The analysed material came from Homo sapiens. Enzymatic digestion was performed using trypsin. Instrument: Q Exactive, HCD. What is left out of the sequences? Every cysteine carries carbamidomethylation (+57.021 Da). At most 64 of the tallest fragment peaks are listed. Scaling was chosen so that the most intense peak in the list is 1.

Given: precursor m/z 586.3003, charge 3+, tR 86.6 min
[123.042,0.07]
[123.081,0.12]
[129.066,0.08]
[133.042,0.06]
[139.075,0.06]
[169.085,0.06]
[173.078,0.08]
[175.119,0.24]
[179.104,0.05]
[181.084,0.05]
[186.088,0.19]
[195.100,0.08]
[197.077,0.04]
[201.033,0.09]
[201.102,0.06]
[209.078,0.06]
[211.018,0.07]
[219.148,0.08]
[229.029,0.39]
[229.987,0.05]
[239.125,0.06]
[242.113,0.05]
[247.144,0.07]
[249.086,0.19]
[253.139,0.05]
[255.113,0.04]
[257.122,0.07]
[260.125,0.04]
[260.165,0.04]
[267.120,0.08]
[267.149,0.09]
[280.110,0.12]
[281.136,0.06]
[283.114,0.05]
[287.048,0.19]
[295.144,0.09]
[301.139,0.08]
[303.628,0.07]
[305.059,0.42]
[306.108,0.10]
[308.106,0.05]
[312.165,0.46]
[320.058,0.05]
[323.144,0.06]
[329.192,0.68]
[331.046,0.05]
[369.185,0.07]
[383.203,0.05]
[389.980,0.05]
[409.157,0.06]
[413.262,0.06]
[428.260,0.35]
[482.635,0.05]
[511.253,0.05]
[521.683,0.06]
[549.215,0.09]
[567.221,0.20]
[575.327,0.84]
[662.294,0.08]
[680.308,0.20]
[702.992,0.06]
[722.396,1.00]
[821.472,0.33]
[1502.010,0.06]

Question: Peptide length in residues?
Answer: Number of residues: 16.

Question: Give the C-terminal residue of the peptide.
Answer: That is arginine (R).

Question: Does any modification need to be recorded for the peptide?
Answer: No modification to report.

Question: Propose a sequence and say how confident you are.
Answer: {"CFTSALAGQVFFVPGR": "confident, 99%"}

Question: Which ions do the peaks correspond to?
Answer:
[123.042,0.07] [?]
[123.081,0.12] [?]
[129.066,0.08] [internal AG]
[133.042,0.06] [a_1]
[139.075,0.06] [?]
[169.085,0.06] [?]
[173.078,0.08] [?]
[175.119,0.24] [y_1]
[179.104,0.05] [?]
[181.084,0.05] [?]
[186.088,0.19] [internal GQ]
[195.100,0.08] [?]
[197.077,0.04] [?]
[201.033,0.09] [?]
[201.102,0.06] [?]
[209.078,0.06] [?]
[211.018,0.07] [?]
[219.148,0.08] [internal VF-CO]
[229.029,0.39] [?]
[229.987,0.05] [?]
[239.125,0.06] [?]
[242.113,0.05] [internal TSA-H2O]
[247.144,0.07] [internal VF]
[249.086,0.19] [?]
[253.139,0.05] [?]
[255.113,0.04] [?]
[257.122,0.07] [internal AGQ]
[260.125,0.04] [internal TSA]
[260.165,0.04] [?]
[267.120,0.08] [?]
[267.149,0.09] [internal FF-CO]
[280.110,0.12] [a_2]
[281.136,0.06] [?]
[283.114,0.05] [?]
[287.048,0.19] [?]
[295.144,0.09] [internal FF]
[301.139,0.08] [?]
[303.628,0.07] [?]
[305.059,0.42] [?]
[306.108,0.10] [?]
[308.106,0.05] [b_2]
[312.165,0.46] [y_3-NH3]
[320.058,0.05] [?]
[323.144,0.06] [?]
[329.192,0.68] [y_3]
[331.046,0.05] [?]
[369.185,0.07] [?]
[383.203,0.05] [?]
[389.980,0.05] [?]
[409.157,0.06] [b_3]
[413.262,0.06] [?]
[428.260,0.35] [y_4]
[482.635,0.05] [?]
[511.253,0.05] [?]
[521.683,0.06] [?]
[549.215,0.09] [b_5-H2O]
[567.221,0.20] [b_5]
[575.327,0.84] [y_5]
[662.294,0.08] [b_6-H2O]
[680.308,0.20] [b_6]
[702.992,0.06] [?]
[722.396,1.00] [y_6]
[821.472,0.33] [y_7]
[1502.010,0.06] [?]

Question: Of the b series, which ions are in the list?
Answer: b2, b3, b5 and b6.

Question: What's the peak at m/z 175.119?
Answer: m/z 175.119 is identified as y_1, representing the last residue (R), charge 1+.

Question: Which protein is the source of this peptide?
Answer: Hyaluronan and proteoglycan link protein 2 (HAPLN2, Q9GZV7), residues 240 to 255.